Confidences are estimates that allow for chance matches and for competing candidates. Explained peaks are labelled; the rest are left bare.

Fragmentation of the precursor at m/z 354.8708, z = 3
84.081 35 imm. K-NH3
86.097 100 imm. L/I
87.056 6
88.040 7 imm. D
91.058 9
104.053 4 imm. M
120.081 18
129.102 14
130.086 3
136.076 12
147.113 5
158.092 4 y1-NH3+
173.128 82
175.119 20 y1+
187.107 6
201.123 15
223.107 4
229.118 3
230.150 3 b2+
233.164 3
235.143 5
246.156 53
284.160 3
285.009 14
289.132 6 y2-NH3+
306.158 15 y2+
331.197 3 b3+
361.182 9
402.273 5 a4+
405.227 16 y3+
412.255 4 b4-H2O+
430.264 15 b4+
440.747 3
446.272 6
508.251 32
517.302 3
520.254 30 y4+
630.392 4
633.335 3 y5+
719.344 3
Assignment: KTTVLDVMR
Confidence in the match: 99%
Monoisotopic mass: 1061.5903 Da
Residues whose order the peaks leave open: K1-T2

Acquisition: The study's record names Homo sapiens and Mus musculus. Digest: trypsin. Note that the instrument was Q Exactive.